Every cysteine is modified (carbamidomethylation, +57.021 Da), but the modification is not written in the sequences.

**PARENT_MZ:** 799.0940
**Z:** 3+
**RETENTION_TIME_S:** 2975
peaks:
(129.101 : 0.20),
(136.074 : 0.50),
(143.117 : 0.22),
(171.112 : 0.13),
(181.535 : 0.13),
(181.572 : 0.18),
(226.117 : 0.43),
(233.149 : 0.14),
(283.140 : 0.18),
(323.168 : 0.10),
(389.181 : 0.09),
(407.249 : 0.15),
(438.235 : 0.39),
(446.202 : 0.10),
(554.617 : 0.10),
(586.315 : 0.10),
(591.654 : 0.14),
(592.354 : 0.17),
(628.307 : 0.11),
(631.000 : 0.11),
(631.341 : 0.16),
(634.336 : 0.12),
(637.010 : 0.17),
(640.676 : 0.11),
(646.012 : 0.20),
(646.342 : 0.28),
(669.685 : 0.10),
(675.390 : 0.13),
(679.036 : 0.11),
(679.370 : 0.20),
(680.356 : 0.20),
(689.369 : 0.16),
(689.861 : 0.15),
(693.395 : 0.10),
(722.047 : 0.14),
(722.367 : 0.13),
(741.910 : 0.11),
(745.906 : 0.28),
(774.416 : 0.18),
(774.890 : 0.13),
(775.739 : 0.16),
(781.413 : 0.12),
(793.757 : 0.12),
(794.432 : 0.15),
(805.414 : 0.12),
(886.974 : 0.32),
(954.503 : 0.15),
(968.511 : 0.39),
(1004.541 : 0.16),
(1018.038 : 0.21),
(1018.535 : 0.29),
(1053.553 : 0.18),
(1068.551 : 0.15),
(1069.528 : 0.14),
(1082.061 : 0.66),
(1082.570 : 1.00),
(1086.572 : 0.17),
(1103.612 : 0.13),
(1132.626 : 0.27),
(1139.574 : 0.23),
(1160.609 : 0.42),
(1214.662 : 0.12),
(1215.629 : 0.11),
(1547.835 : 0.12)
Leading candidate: RLHGKTTYEKYLGPQYVAGIT
Confidence: very high, 99%
PTMs: none | Chemical formula: C110H171N29O31 | Calculated monoisotopic mass: 2394.2696 Da | Precursor error: -3.9 ppm | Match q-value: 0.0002 | From protein: Lactotransferrin (LTF, P02788) | Residues: 671-691 | Neutral mass: 2394.260 Da | Order taken from the database: R1-H3, G4-E9, P14-Q15, I20-T21
Peaks accounted for: 136.074: imm Y | 233.149: y2 | 283.140: int GPQ | 389.181: int PQY | 407.249: b3 | 446.202: int GPQY | 680.356: b11-H2O++ | 689.369: b11++ | 745.906: b12++ | 774.416: b13++ | 886.974: b15++ | 968.511: b16++ | 1018.038: b17++ | 1018.535: b17++ M+1 | 1053.553: b18++ | 1068.551: b9-H2O | 1069.528: b9-NH3 | 1082.061: b19++ | 1082.570: b19++ M+1 | 1086.572: b9 | 1214.662: b10 | 1547.835: b13

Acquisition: The sample under study is from Homo sapiens. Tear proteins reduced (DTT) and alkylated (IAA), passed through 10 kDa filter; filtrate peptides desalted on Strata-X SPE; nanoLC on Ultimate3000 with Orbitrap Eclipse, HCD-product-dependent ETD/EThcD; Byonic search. Sample details: material: tear fluid; extract: endogenous peptides (10 kDa filtrate). These are peptides measured without any protease digest. Spectra were recorded on Orbitrap Eclipse using HCD fragmentation.